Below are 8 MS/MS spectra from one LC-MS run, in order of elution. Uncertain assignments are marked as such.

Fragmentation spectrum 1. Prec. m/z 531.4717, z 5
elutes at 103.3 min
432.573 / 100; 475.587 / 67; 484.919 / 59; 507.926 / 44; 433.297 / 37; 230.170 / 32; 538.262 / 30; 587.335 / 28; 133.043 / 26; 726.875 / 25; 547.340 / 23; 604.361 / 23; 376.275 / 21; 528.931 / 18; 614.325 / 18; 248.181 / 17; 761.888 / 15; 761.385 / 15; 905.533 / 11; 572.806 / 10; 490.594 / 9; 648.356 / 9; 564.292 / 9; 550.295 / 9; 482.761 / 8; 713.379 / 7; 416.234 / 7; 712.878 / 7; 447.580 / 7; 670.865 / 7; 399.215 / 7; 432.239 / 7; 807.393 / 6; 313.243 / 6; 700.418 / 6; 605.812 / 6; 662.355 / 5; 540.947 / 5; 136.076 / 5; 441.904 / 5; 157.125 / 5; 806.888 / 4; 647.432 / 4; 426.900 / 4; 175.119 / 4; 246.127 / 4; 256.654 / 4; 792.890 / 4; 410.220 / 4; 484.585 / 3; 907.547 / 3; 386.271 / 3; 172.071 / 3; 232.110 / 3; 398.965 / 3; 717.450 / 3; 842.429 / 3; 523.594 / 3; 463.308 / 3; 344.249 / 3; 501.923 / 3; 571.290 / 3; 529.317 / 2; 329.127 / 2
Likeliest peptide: [TMT6plex]-RPHETGGYM[Oxidation]LEC[Carbamidomethyl]VC[Carbamidomethyl]LGNGK[TMT6plex] picked at isotope +1
P(correct): 0.85
Mods: a TMT 6/10/11-plex tag on the N-terminus, oxidation on M9, carbamidomethylation on C12, carbamidomethylation on C14 and a TMT 6/10/11-plex tag on K19
Formula: C106[13C]8H184N30[15N]2O34S3
Protein: Fibronectin (FN1, P02751)
Protein's organism: Homo sapiens
Assigned peaks:
y1: 376.275
y2: 433.297
y3: 547.340
y4: 604.361
y5: 717.450
b1: 386.271
b7 2+: 482.761
b8 2+: 564.292
y4-NH3: 587.335
y5-NH3: 700.418
immonium C(cam): 133.043
immonium Y: 136.076
cleaved tag: 230.170

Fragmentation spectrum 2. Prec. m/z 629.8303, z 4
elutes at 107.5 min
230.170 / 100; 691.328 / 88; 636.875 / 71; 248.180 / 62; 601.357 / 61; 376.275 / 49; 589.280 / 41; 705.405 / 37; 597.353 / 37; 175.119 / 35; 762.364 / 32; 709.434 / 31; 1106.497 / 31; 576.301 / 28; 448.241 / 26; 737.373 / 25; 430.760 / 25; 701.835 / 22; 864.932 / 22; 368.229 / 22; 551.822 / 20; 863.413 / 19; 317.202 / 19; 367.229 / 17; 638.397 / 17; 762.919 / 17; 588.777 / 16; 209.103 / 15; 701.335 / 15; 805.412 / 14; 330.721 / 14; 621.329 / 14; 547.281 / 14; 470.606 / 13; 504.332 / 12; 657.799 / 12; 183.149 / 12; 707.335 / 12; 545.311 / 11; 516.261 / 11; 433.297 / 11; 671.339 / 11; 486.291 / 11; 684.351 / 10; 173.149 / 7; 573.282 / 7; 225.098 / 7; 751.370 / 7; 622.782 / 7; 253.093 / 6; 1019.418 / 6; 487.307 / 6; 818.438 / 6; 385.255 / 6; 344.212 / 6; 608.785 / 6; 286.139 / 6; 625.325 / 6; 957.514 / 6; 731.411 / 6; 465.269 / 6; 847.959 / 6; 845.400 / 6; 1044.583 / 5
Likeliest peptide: [TMT6plex]-SMQDATQDHAVLEAERQK[TMT6plex] picked at isotope +1
P(correct): 0.99
Mods: a TMT 6/10/11-plex tag on the N-terminus and a TMT 6/10/11-plex tag on K18
Formula: C99[13C]8H177N29[15N]2O36S
Protein: Cingulin (CGN, Q9P2M7)
Protein's organism: Homo sapiens
Assigned peaks:
y1: 376.275
y2: 504.332
y3 2+: 330.721
y5 2+: 430.760
y7 2+: 551.822
y8 2+: 601.357
y9 2+: 636.875
y10 2+: 705.405
y10 3+: 470.606
y11 2+: 762.919
b1: 317.202
b2: 448.241
b3: 576.301
b4: 691.328
b5: 762.364
b6: 863.413
b8: 1106.497
b10 2+: 657.799
b11 2+: 707.335
y2-NH3: 487.307
y12-NH3 2+: 818.438
b6-H2O: 845.400
precursor-NH3 4+: 625.325
HA internal: 209.103
DH-CO internal: 225.098
DH internal: 253.093
cleaved tag: 230.170

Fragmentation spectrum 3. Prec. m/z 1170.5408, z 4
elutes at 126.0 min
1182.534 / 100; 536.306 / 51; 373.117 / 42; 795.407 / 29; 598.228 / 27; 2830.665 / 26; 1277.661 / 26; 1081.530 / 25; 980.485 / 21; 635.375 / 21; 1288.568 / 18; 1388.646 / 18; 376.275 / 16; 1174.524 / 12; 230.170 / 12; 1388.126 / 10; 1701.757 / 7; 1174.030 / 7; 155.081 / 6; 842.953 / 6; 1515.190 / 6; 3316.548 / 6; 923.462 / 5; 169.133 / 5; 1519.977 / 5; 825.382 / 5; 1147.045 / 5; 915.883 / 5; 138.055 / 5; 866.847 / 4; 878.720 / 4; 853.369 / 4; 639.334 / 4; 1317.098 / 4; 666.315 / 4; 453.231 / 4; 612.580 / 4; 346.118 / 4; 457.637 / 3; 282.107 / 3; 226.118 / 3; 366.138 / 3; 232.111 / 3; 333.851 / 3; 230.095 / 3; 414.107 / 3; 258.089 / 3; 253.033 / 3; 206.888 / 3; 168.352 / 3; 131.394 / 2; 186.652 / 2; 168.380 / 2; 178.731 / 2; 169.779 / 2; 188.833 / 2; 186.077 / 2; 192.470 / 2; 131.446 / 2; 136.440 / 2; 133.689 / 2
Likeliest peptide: [TMT6plex]-NRRPGASIQETC[Carbamidomethyl]ISC[Carbamidomethyl]EC[Carbamidomethyl]DPDGAVPGAPC[Carbamidomethyl]DPVTGQC[Carbamidomethyl]VC[Carbamidomethyl]K[TMT6plex] picked at isotope +2
P(correct): 0.90
Mods: a TMT 6/10/11-plex tag on the N-terminus, carbamidomethylation on C12, carbamidomethylation on C15, carbamidomethylation on C17, carbamidomethylation on C28, carbamidomethylation on C35, carbamidomethylation on C37 and a TMT 6/10/11-plex tag on K38
Formula: C183[13C]8H312N56[15N]2O66S6
Protein: Laminin subunit beta-3 (LAMB3, Q13751)
Protein's organism: Homo sapiens
Assigned peaks:
y1: 376.275
y2: 536.306
y3: 635.375
y4: 795.407
y5: 923.462
y6: 980.485
y7: 1081.530
y9: 1277.661
y9 2+: 639.334
y12 2+: 825.382
b18 2+: 1182.534
b20 2+: 1288.568
b21 2+: 1317.098
b18-NH3 2+: 1174.030
PG internal: 155.081
PGA internal: 226.118
PC[Carbamidomethyl]-CO internal: 230.095
PC[Carbamidomethyl] internal: 258.089
GQC[Carbamidomethyl] internal: 346.118
C[Carbamidomethyl]DP internal: 373.117
PGAPC[Carbamidomethyl]D internal: 598.228
cleaved tag: 230.170
b18-NH3 2+ iso1: 1174.524

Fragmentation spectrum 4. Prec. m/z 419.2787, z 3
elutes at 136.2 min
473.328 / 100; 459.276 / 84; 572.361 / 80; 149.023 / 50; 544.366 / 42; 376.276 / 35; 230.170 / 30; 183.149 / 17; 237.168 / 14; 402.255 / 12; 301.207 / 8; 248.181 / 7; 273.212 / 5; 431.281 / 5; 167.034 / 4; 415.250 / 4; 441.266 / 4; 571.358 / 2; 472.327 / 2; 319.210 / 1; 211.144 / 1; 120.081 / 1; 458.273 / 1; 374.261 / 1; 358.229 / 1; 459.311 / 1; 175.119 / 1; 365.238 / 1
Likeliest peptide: [TMT6plex]-ATGIPLPK[TMT6plex] picked at isotope +1
P(correct): 0.99
Mods: a TMT 6/10/11-plex tag on the N-terminus and a TMT 6/10/11-plex tag on K8
Formula: C53[13C]8H105N11[15N]2O14
Protein: Hemicentin-1 (HMCN1, Q96RW7)
Protein's organism: Homo sapiens
Assigned peaks:
y1: 376.276
y2: 473.328
y2 2+: 237.168
b1: 301.207
b2: 402.255
b3: 459.276
b4: 572.361
b3-H2O: 441.266
a1: 273.212
a2: 374.261
a3: 431.281
a4: 544.366
IP-CO internal: 183.149
IP internal: 211.144
cleaved tag: 230.170

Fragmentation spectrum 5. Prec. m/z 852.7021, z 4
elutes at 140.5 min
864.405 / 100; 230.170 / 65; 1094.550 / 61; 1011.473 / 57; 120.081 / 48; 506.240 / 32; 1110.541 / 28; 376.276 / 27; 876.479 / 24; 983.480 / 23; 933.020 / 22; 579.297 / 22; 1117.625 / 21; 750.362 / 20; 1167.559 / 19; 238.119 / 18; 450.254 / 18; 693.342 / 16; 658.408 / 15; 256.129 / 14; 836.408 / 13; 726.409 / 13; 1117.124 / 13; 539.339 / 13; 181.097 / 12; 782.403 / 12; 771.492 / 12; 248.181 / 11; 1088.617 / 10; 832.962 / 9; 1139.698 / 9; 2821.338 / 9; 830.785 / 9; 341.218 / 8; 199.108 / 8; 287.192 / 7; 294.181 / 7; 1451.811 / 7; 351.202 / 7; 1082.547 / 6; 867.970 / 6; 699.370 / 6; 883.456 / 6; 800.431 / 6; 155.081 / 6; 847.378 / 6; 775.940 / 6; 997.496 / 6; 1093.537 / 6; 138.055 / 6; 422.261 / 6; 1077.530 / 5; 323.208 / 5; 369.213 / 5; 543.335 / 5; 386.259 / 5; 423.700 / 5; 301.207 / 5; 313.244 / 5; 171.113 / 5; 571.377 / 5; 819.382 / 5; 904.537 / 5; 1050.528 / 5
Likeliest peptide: [TMT6plex]-GYENGNFVGPTIISNVK[TMT6plex]PNM[Oxidation]TC[Carbamidomethyl]YK[TMT6plex] picked at isotope +1
P(correct): 0.75
Alternatives: [TMT6plex]-GYENGNFVGP[Oxidation]TIISNVK[TMT6plex]PNMTC[Carbamidomethyl]YK[TMT6plex] picked at isotope +1 (prob. 0.10); [TMT6plex]-GYENGNFVGPTIISNVK[TMT6plex]P[Oxidation]NMTC[Carbamidomethyl]YK[TMT6plex] picked at isotope +1 (prob. 0.10)
The doubt is over which residue is modified.
Protein: Methylmalonate-semialdehyde/malonate-semialdehyde dehydrogenase [acylating], mitochondrial (ALDH6A1, Q02252)
Protein's organism: Homo sapiens
Assigned peaks, assuming the first:
y1: 376.276
y2: 539.339
y3: 699.370
b1: 287.192
b2: 450.254
b3: 579.297
b4: 693.342
b5: 750.362
b6: 864.405
b7: 1011.473
b8: 1110.541
b9: 1167.559
y4-H2O: 782.403
y5-CH4SO: 883.456
y6-CH4SO: 997.496
y7-CH4SO: 1094.550
y8-CH4SO: 1451.811
b6-NH3: 847.378
a2: 422.261
a6: 836.408
a7: 983.480
a8: 1082.547
GP internal: 155.081
PT-CO internal: 171.113
PT-H2O internal: 181.097
PT internal: 199.108
GPT-H2O internal: 238.119
GPT internal: 256.129
GPTI internal: 369.213
NVK[TMT6plex] internal: 571.377
SNVK[TMT6plex] internal: 658.408
immonium F: 120.081
cleaved tag: 230.170

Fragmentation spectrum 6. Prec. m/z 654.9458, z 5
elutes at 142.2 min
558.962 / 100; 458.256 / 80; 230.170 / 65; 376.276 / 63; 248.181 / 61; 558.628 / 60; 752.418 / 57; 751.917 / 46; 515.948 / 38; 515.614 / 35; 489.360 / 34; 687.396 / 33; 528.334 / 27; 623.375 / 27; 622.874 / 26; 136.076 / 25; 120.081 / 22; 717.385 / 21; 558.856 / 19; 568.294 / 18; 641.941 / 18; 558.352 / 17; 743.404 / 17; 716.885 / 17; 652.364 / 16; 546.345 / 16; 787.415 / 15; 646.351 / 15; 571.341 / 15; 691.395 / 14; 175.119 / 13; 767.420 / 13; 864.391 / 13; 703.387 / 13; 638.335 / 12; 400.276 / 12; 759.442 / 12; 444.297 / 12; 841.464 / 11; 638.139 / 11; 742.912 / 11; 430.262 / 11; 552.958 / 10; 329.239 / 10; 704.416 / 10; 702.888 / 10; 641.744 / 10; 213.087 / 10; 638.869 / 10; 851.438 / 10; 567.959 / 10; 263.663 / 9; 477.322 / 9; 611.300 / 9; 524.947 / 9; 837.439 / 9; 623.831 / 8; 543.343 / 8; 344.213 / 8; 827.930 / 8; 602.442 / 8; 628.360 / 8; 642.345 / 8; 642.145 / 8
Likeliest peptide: [TMT6plex]-VAQYVVREEEM[Oxidation]GEEEEVEREIIK[TMT6plex] picked at isotope +3
P(correct): 0.99
Mods: a TMT 6/10/11-plex tag on the N-terminus, oxidation on M11 and a TMT 6/10/11-plex tag on K23
Formula: C135[13C]8H233N33[15N]2O49S
Protein: Chromodomain-helicase-DNA-binding protein 4 (CHD4, Q14839)
Protein's organism: Homo sapiens
Assigned peaks:
y1: 376.276
y2: 489.360
y3: 602.442
y5 2+: 444.297
y7 2+: 558.352
y8 2+: 622.874
y9 2+: 687.396
y10 2+: 751.917
b1: 329.239
b2: 400.276
b3: 528.334
b4: 691.395
b9 2+: 652.364
b10 2+: 716.885
y10-H2O 2+: 742.912
y10-NH3 2+: 743.404
immonium Y: 136.076
cleaved tag: 230.170
y7 2+ iso1: 558.856
y8 2+ iso1: 623.375
b10 2+ iso1: 717.385
y10 2+ iso1: 752.418

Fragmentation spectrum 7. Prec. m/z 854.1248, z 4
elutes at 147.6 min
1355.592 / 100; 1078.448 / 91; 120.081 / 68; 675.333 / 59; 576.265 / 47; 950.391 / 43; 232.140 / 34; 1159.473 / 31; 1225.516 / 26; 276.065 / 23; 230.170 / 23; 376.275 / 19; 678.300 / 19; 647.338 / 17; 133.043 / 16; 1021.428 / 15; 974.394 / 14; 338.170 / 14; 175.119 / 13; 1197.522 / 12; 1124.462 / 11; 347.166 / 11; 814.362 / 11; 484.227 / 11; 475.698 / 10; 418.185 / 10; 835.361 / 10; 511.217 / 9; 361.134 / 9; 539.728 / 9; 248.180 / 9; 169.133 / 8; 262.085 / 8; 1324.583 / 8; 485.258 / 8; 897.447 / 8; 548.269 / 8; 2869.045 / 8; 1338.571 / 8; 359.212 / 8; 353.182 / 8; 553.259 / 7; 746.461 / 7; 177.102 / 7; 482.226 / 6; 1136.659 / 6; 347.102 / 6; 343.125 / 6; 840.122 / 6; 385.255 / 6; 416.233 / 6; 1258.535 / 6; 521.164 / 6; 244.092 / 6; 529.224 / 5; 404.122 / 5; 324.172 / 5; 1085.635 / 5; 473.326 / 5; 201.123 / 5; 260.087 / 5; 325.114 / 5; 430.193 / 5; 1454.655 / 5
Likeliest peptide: [TMT6plex]-EGC[Carbamidomethyl]VC[Carbamidomethyl]DAGFVLSGDTC[Carbamidomethyl]VPVGQC[Carbamidomethyl]GC[Carbamidomethyl]LHDGR picked at isotope +2
P(correct): 0.99
Mods: a TMT 6/10/11-plex tag on the N-terminus, carbamidomethylation on C3, carbamidomethylation on C5, carbamidomethylation on C16, carbamidomethylation on C22 and carbamidomethylation on C24
Formula: C135[13C]4H220N41[15N]O48S5
Protein: IgGFc-binding protein (FCGBP, Q9Y6R7)
Protein's organism: Homo sapiens
Assigned peaks:
y1: 175.119
y2: 232.140
y3: 347.166
y4: 484.227
y7: 814.362
y8: 974.394
y10: 1159.473
y11: 1258.535
y12: 1355.592
y12 2+: 678.300
y13: 1454.655
b1: 359.212
b2: 416.233
b3: 576.265
b4: 675.333
b5: 835.361
b6: 950.391
b7: 1021.428
b8: 1078.448
b9: 1225.516
b10: 1324.583
y12-NH3: 1338.571
a3: 548.269
a4: 647.338
a9: 1197.522
LS internal: 201.123
DAG internal: 244.092
SGD internal: 260.087
TC[Carbamidomethyl] internal: 262.085
C[Carbamidomethyl]D internal: 276.065
C[Carbamidomethyl]DA internal: 347.102
SGDT internal: 361.134
C[Carbamidomethyl]DAG internal: 404.122
immonium F: 120.081
immonium C(cam): 133.043
cleaved tag: 230.170

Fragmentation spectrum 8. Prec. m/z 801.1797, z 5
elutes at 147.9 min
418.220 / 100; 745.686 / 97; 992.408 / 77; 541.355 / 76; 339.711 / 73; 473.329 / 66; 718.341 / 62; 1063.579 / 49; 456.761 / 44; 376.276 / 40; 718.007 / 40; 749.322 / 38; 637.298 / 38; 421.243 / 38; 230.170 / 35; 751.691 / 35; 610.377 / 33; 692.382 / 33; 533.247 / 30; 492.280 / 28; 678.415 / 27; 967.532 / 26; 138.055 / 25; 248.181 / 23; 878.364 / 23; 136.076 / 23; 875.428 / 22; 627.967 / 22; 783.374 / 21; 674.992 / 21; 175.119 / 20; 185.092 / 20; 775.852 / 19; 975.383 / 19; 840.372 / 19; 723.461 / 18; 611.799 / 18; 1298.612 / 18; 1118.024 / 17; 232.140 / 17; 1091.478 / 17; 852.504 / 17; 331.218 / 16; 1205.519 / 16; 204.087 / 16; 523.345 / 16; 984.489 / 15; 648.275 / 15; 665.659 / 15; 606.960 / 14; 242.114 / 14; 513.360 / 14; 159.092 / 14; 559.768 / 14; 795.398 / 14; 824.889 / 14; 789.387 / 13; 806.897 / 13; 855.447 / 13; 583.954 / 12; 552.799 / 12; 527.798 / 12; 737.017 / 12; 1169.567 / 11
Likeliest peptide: [TMT6plex]-TPLHYAAANC[Carbamidomethyl]HFHC[Carbamidomethyl]IETLVTTGANVNETDDWGR picked at isotope +2
P(correct): 0.98
Mods: a TMT 6/10/11-plex tag on the N-terminus, carbamidomethylation on C10 and carbamidomethylation on C14
Formula: C170[13C]4H260N49[15N]O55S2
Protein: Serine/threonine-protein phosphatase 6 regulatory ankyrin repeat subunit B (ANKRD44, Q8N8A2)
Protein's organism: Homo sapiens
Assigned peaks:
y1: 175.119
y2: 232.140
y3: 418.220
y4: 533.247
y5: 648.275
y6: 749.322
y7: 878.364
y8: 992.408
y9: 1091.478
y10: 1205.519
b1: 331.218
b3: 541.355
b4: 678.415
b4 2+: 339.711
b5 2+: 421.243
b6 2+: 456.761
b7 2+: 492.280
b8 2+: 527.798
b12 2+: 806.897
b13 2+: 875.428
b13 3+: 583.954
b14 3+: 637.298
b15 3+: 674.992
b16 3+: 718.007
b17 3+: 751.691
b18 3+: 789.387
y8-NH3: 975.383
b3-H2O: 523.345
b17-H2O 2+: 1118.024
a3: 513.360
immonium Y: 136.076
immonium W: 159.092
cleaved tag: 230.170
b16 3+ iso1: 718.341

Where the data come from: The sample was sourced from Homo sapiens. The sample: material: lung tissue; clinical group: never-smoker lung adenocarcinoma without EGFR or ALK alteration; extract: tryptic peptides, high-pH reversed-phase fraction, global proteome; fraction: 20. Digestion of the proteins employed trypsin. Tandem mass spectra were obtained on Q Exactive by means of HCD fragmentation.